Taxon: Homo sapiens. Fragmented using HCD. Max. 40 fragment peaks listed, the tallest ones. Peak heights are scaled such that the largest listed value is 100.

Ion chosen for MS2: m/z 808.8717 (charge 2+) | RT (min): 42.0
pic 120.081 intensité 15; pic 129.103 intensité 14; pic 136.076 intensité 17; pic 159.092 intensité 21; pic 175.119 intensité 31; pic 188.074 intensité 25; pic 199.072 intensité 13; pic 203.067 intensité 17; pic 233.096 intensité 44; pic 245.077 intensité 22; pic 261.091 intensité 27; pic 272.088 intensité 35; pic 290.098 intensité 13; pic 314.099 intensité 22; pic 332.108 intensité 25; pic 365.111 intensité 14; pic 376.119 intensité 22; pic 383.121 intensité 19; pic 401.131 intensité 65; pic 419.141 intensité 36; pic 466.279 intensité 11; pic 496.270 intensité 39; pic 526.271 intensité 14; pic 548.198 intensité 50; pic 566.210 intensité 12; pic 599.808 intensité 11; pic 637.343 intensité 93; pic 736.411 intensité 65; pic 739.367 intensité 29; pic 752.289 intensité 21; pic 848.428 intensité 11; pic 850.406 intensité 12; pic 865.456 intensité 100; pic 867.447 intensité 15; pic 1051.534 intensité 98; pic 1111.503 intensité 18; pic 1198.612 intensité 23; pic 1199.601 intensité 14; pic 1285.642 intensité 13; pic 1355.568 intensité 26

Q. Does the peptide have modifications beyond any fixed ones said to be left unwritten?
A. Modified: yes (acetylation on the N-terminus).

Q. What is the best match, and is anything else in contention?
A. [Acetyl]-SSDSFWEVGNYKR
Reliability: 99%
Other candidates: none found

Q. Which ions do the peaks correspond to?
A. y7 865.456 | y8 1051.534 | y5 637.343 | y6 736.411 | b4-H2O 401.131 | b5-H2O 548.198 | b4 419.141 | int(SDS-H2O) 272.088 | y1 175.119 | b3 332.108 | y9 1198.612 | b3-H2O 314.099 | b6 752.289 | immonium W 159.092 | int(SD) 203.067 | immonium Y 136.076 | immonium F 120.081 | y8 2+ 526.271 | int(SDS) 290.098 | b2-H2O 199.072 | y10 1285.642 | b5 566.210 | y9 2+ 599.808 | y3 466.279 | y7-NH3 848.428

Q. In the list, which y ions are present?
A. y1, y3, y5, y6, y7, y8, y9 and y10.

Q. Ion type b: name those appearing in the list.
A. b3, b4, b5 and b6.